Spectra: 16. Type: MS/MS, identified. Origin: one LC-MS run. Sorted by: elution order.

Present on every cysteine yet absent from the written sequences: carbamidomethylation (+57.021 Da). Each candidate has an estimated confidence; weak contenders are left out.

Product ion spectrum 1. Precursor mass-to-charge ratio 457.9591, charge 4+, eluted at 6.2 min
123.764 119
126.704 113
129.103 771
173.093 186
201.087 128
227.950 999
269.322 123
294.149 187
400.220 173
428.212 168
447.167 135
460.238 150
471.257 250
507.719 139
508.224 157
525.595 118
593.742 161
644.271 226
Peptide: AKAEAATGDHHTDTEM[Oxidation]K, probability 0.90
Calculated monoisotopic mass: 1827.8057 Da
Ions assigned:
y1-H2O+ 129.103
b5+ 471.257
y11++ 644.271
y2+ 294.149
b4+ 400.220
y10++ 593.742
y8++ M+1 508.224
y4-CH4SO+ 460.238
y8++ 507.719

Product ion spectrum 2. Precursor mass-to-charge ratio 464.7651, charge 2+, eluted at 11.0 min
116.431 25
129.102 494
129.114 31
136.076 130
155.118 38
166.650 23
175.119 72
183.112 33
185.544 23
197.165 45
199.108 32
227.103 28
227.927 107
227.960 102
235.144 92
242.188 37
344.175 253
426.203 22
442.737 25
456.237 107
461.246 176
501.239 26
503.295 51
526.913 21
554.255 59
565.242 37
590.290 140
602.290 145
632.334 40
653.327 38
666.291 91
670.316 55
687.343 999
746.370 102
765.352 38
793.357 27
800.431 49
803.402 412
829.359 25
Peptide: KIPEATNR, probability 0.99
Calculated monoisotopic mass: 927.5138 Da
Ions assigned:
y6+ 687.343
y6++ 344.175
y4+ 461.246
y5+ 590.290
y1+ 175.119
y6-NH3+ 670.316
y7+ 800.431
b2+ 242.188
internal-PE-CO 199.108
R immonium 129.114
internal-PE 227.103

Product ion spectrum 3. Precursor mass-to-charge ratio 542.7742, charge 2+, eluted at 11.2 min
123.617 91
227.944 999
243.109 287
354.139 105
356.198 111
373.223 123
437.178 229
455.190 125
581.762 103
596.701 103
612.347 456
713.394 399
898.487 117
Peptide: EGGQTAPAPTR, probability 0.90
Calculated monoisotopic mass: 1083.5309 Da
Ions assigned:
y6+ 612.347
y7+ 713.394
internal-GGQ 243.109
b5-H2O+ 455.190
y3+ 373.223
y9+ 898.487
y3-NH3+ 356.198
b4-H2O+ 354.139

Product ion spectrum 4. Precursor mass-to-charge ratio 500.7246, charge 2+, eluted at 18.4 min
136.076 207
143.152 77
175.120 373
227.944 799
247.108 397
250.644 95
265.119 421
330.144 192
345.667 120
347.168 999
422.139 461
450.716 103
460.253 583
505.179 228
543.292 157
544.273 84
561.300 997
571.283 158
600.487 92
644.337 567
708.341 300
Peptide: EYM[Oxidation]TIGDR, probability 0.99
Calculated monoisotopic mass: 999.4331 Da
Ions assigned:
y3+ 347.168
y5+ 561.300
y4+ 460.253
y6-CH4SO+ 644.337
b3-H2O+ 422.139
a2+ 265.119
y1+ 175.120
y6+ 708.341
Y immonium 136.076
y3-NH3+ 330.144
y5-H2O+ 543.292
y6-H2O++ 345.667
y5-NH3+ 544.273

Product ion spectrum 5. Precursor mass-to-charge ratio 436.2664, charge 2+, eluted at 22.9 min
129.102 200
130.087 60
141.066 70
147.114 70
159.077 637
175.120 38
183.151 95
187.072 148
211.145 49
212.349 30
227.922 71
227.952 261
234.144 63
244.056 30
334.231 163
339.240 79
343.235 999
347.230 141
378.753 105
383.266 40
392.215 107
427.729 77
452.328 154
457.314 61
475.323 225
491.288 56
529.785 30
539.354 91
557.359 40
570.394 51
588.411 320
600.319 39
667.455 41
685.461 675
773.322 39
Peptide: DAPLKLSK, probability 0.99
Calculated monoisotopic mass: 870.5175 Da
Ions assigned:
y6++ 343.235
y6+ 685.461
a2+ 159.077
y5+ 588.411
y4+ 475.323
y1-H2O+ 129.102
y6-H2O++ 334.231
b2+ 187.072
y3+ 347.230
y7++ 378.753
internal-PL-CO 183.151
internal-PLKLS 539.354
internal-PLK 339.240
y1+ 147.114
y2+ 234.144
y4-H2O+ 457.314
y1-NH3+ 130.087
y5-H2O+ 570.394
internal-PL 211.145
y6-H2O+ 667.455

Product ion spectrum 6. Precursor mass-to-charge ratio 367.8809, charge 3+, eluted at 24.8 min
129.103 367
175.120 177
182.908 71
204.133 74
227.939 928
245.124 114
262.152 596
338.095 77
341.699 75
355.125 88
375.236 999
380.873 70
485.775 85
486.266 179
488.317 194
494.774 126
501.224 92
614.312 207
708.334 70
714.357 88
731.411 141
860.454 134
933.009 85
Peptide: IKEQDLISR, probability 0.99
Calculated monoisotopic mass: 1100.6190 Da
Ions assigned:
y3+ 375.236
y2+ 262.152
b5+ 614.312
y4+ 488.317
y8-NH3++ 486.266
y1+ 175.120
y6+ 731.411
y7+ 860.454
y8++ 494.774
y2-NH3+ 245.124
y8-H2O++ 485.775

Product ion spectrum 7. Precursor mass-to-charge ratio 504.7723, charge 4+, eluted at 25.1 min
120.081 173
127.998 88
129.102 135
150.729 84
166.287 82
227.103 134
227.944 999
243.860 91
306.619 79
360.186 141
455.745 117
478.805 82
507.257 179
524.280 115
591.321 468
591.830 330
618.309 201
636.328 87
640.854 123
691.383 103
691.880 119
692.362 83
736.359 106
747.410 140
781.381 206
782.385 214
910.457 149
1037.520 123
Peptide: KGSSFQTVSALHRENLNK, probability 0.90
Calculated monoisotopic mass: 2015.0548 Da
Ions assigned:
y10++ 591.321
b5+ 507.257
F immonium 120.081
b4+ 360.186
y1-H2O+ 129.102
y11++ 640.854
y12++ M+1 691.880
y7++ 455.745
b7+ 736.359
y12++ 691.383

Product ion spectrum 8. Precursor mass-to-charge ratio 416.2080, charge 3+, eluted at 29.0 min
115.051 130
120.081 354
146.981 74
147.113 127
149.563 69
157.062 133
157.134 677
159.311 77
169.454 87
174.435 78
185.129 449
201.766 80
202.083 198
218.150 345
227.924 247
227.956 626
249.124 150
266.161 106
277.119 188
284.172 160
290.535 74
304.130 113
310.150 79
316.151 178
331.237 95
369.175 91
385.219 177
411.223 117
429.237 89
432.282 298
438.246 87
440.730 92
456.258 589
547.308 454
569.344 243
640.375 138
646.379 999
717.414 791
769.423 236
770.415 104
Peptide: SNFEEALATHK, probability 0.99
Calculated monoisotopic mass: 1245.5990 Da
Ions assigned:
y4+ 456.258
F immonium 120.081
y5+ 569.344
y7+ 769.423
b2+ 202.083
y3+ 385.219
y2+ 284.172
y6+ 640.375
y1+ 147.113
y2-H2O+ 266.161
y8-H2O++ 440.730
y4-H2O+ 438.246
internal-ATH 310.150

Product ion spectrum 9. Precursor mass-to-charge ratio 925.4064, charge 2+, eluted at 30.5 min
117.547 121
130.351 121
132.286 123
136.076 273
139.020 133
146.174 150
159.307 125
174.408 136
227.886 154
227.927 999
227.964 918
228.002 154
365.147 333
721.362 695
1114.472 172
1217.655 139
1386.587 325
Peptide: NSYVSGQYDDPASYQR, probability 0.90
Calculated monoisotopic mass: 1848.7915 Da
Ions assigned:
y6+ 721.362
b3+ 365.147
y12+ 1386.587
Y immonium 136.076
y9+ 1114.472

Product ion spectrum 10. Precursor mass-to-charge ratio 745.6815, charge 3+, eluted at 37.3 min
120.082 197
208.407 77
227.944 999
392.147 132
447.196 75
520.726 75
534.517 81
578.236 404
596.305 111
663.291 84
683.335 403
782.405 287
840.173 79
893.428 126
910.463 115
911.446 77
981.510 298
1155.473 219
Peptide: M[Oxidation]DKNASTFEDVAQVSSAYQK, probability 0.90
Calculated monoisotopic mass: 2234.0161 Da
Ions assigned:
b10++ 578.236
y6+ 683.335
y9+ 981.510
y7+ 782.405
b10+ 1155.473
F immonium 120.082
internal-FED 392.147
y8-NH3+ 893.428
y8+ 910.463
y5+ 596.305
b12++ 663.291
b9++ 520.726
b8-H2O++ 447.196

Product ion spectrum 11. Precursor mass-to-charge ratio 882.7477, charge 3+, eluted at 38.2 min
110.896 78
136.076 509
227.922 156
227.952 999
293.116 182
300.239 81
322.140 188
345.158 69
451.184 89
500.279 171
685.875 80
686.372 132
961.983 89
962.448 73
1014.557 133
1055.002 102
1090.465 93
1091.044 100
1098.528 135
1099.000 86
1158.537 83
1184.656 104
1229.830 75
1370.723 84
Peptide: TGYESGEYEM[Oxidation]LGEGLGVKETPQQK, probability 0.90
Calculated monoisotopic mass: 2645.2167 Da
Ions assigned:
Y immonium 136.076
b3+ 322.140
internal-YE 293.116
y4+ 500.279
y20++ 1098.528
y9+ 1014.557
y13++ M+1 686.372
y11+ 1184.656
y19++ 1055.002
y17++ 961.983
b4+ 451.184
y13+ 1370.723
y13++ 685.875

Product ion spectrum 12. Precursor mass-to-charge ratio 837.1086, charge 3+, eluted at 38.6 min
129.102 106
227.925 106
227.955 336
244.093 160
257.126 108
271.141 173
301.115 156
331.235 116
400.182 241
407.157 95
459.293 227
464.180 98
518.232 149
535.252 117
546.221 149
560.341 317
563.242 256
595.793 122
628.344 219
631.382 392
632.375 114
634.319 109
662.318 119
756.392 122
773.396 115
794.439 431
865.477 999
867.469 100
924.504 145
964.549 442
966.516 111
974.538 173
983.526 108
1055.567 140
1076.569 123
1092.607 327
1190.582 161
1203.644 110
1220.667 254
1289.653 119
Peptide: VGNEYVTKGQNVQQVAYATGALAK, probability 0.99
Calculated monoisotopic mass: 2508.2973 Da
Ions assigned:
y9+ 865.477
y10+ 964.549
y8+ 794.439
y7+ 631.382
y11+ 1092.607
y6+ 560.341
b5+ 563.242
y12+ 1220.667
b4+ 400.182
y5+ 459.293
b3+ 271.141
b11+ 1190.582
internal-NE 244.093
internal-GNE 301.115
b5-NH3+ 546.221
y18++ 924.504
y20++ 1055.567
b11++ 595.793
b6+ 662.318
b12+ 1289.653
a5+ 535.252
y3+ 331.235
b14++ 773.396
y12-NH3+ 1203.644
a6+ 634.319
internal-QQ 257.126
a2+ 129.102
internal-GNEY 464.180
internal-NEY 407.157

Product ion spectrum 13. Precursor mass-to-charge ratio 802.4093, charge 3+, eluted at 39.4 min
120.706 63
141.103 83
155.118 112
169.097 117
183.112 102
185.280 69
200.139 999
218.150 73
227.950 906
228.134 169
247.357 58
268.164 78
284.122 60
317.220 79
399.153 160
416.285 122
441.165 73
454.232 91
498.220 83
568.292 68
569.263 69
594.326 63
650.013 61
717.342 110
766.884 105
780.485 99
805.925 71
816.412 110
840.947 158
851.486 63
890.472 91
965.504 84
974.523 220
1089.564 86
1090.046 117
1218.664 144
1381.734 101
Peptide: NIDDPAVADIYTEHAHQVVVAK, probability 0.90
Calculated monoisotopic mass: 2404.2023 Da
Ions assigned:
a2+ 200.139
y18++ 974.523
b2+ 228.134
internal-DDPA 399.153
y15++ 840.947
y11+ 1218.664
y4+ 416.285
internal-PA 169.097
y12+ 1381.734
y7+ 780.485
internal-PAVAD 454.232
y16++ 890.472
y20++ 1089.564
y18-H2O++ 965.504
internal-PA-CO 141.103
y3+ 317.220
internal-PAV 268.164
y2+ 218.150
b4-NH3+ 441.165

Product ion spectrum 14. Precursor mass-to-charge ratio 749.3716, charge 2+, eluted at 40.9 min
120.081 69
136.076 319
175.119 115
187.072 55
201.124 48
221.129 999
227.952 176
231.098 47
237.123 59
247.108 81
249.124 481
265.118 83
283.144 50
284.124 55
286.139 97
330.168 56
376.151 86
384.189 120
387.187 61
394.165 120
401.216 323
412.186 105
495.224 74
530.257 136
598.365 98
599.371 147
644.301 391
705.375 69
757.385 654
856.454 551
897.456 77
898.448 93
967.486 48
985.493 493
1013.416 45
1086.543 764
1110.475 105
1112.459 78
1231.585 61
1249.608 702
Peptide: TFYTEVLNEPER, probability 0.90
Calculated monoisotopic mass: 1496.7147 Da
Ions assigned:
a2+ 221.129
y9+ 1086.543
y10+ 1249.608
y6+ 757.385
y7+ 856.454
y8+ 985.493
b2+ 249.124
y5+ 644.301
y3+ 401.216
Y immonium 136.076
y4+ 530.257
a3+ 384.189
y1+ 175.119
b3+ 412.186
internal-YT 265.118
internal-YT-H2O 247.108
b4-H2O+ 495.224
F immonium 120.081
internal-YT-CO 237.123
internal-TEV 330.168
y8-H2O+ 967.486
internal-TE 231.098

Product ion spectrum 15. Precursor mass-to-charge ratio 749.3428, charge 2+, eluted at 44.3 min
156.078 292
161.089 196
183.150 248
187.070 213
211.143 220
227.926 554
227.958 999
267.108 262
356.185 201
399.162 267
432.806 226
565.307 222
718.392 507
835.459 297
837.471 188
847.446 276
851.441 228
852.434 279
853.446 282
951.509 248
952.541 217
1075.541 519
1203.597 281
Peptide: M[Oxidation]M[Oxidation]QDLEALMLDR, probability 0.90
Calculated monoisotopic mass: 1496.6673 Da
Ions assigned:
y9+ 1075.541
y6+ 718.392
y10+ 1203.597
y7+ 847.446

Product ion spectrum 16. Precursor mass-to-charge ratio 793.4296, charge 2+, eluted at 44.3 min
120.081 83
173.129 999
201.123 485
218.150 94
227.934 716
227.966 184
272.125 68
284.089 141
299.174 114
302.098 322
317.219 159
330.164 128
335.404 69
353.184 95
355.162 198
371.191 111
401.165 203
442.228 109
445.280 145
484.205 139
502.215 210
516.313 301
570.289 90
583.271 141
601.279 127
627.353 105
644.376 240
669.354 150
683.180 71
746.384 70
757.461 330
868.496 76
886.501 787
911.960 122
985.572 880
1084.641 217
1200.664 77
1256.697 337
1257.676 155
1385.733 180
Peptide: SLEGDVVELQAQVAK, probability 0.99
Calculated monoisotopic mass: 1584.8359 Da
Ions assigned:
a2+ 173.129
y9+ 985.572
y8+ 886.501
b2+ 201.123
y12+ 1256.697
y7+ 757.461
internal-EGD 302.098
y5+ 516.313
y6+ 644.376
y10+ 1084.641
b5+ 502.215
internal-EGDV 401.165
y13+ 1385.733
y3+ 317.219
y4+ 445.280
internal-EGD-H2O 284.089
b6-H2O+ 583.271
b5-H2O+ 484.205
b3+ 330.164
b6+ 601.279
internal-AQV 299.174
internal-ELQ 371.191
internal-ELQA 442.228
y6-NH3+ 627.353
internal-ELQ-H2O 353.184
y2+ 218.150
y8-H2O+ 868.496
internal-GDV 272.125

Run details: Species in the dataset: Mus musculus and Heterocephalus glaber. Experimental condition: extract: in-gel tryptic digest. Enzymatic digestion was performed using trypsin. Tandem mass spectra were obtained on Orbitrap Exploris 480 by means of HCD fragmentation.